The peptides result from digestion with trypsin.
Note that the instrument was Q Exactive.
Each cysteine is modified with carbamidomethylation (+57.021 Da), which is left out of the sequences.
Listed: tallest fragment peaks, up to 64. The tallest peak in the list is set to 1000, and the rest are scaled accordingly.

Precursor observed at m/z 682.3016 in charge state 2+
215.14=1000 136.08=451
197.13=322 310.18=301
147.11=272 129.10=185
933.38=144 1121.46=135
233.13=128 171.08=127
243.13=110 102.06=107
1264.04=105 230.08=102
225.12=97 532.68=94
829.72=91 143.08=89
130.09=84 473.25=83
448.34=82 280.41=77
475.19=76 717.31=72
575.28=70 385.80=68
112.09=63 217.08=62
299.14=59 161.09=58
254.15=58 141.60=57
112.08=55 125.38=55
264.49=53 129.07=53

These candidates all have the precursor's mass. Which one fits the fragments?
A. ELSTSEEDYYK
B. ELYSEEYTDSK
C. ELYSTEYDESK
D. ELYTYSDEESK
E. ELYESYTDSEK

Selected: A, ELSTSEEDYYK. Matched b and y ions per candidate: 7 for A, 3 for B, 3 for C, 3 for D and 3 for E.

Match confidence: confident, 99%
Ions assigned: 102.06 a_1, 129.10 y_1-H2O, 130.09 y_1-NH3, 136.08 immonium Y, 147.11 y_1, 215.14 a_2, 217.08 internal-SE, 225.12 b_2-H2O, 243.13 b_2, 310.18 y_2, 473.25 y_3, 717.31 y_5, 933.38 y_7, 1121.46 y_9